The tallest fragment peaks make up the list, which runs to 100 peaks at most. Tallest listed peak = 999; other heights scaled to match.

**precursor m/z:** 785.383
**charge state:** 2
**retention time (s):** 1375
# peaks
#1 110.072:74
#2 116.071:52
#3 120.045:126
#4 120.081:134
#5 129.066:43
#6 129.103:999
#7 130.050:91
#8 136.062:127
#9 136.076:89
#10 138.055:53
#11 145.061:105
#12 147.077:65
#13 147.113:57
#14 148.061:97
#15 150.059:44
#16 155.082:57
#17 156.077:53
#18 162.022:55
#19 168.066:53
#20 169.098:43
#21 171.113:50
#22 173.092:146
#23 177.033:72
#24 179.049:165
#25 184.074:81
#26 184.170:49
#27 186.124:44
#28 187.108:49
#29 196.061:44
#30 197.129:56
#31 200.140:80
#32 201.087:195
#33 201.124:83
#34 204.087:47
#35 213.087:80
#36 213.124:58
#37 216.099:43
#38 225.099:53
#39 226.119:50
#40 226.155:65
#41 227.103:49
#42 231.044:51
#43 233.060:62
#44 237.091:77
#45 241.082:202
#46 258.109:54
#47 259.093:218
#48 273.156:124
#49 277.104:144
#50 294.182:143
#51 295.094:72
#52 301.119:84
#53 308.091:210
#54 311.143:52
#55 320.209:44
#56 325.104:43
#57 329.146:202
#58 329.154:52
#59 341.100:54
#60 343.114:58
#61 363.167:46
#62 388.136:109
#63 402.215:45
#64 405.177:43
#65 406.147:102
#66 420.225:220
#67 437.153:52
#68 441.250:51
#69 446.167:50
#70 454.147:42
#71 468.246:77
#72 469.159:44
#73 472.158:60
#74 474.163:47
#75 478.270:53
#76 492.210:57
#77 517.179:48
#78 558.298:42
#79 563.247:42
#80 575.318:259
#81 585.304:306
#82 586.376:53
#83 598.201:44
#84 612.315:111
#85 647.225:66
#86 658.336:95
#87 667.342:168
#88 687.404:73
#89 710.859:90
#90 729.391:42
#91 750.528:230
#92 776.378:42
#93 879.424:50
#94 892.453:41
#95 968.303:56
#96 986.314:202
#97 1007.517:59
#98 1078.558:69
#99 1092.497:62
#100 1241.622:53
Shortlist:
1) AEQYAKENGTKLSM 99%
Chemical formula: C66H108N18O24S
From protein: Ornithine transcarbamylase, mitochondrial (Otc, P11725)
Location: 233-246
Measured neutral mass: 1568.751 Da
Fragment matches:
329.146  b3
201.087  b2
667.342  b12^2
173.092  a2
612.315  y11-H2O^2
658.336  b12-H2O^2
710.859  b13^2
136.076  immonium Y
237.091  y2
1078.558  y10
1092.497  b10
1007.517  y9
492.210  b4
478.270  y4
1241.622  y11
879.424  y8
150.059  y1
776.378  precursor-H2O^2
563.247  b5

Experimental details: The sample derives from Mus musculus. No protease was used to prepare these peptides. Frag. method: HCD.